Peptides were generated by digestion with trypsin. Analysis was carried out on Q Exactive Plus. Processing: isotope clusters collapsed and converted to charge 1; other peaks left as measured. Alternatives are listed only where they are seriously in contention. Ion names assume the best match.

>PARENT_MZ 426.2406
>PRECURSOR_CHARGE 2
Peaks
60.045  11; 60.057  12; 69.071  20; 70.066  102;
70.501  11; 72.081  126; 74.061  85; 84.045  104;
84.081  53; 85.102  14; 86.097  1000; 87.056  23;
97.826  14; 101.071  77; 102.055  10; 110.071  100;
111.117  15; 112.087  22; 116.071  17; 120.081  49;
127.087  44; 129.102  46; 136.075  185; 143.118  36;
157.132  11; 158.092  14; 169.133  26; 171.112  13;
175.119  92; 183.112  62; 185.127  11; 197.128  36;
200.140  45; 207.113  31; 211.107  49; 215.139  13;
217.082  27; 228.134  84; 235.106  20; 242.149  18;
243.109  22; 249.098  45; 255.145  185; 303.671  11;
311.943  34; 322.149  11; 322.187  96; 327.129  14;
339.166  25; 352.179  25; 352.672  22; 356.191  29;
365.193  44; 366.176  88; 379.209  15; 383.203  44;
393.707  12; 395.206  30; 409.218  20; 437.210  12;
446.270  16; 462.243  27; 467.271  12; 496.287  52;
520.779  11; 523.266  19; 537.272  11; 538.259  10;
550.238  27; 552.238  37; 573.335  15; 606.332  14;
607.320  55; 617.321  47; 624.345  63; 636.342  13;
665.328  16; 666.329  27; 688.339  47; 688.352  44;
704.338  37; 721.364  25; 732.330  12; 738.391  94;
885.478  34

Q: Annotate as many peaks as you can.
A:
immonium L/I 86.10
y2 255.15
immonium V 72.08
immonium Q-NH3 84.05
immonium H 110.07
y6 738.39
y3-NH3 366.18
b2 228.13
immonium Q 101.07
y5 624.35
y5-NH3 607.32
y4 496.29
b2-NH3 211.11
a2 200.14
y3 383.20
y3-H2O 365.19
b3 356.19
b3-NH3 339.17
y6-NH3 721.36
immonium N 87.06
int NQ 243.11
int QL 242.15
int LQH 379.21

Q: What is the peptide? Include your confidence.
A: LNQLQHV 0.98

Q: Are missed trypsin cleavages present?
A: Count: 0.

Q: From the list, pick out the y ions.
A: y2, y3, y4, y5 and y6.

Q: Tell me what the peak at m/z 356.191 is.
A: m/z 356.191 represents b3, namely the first 3 residues (LNQ), charge 1+.

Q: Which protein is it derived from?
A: Ribosome modulation factor (rmf, A0A241XUC5), residues 64 to 70.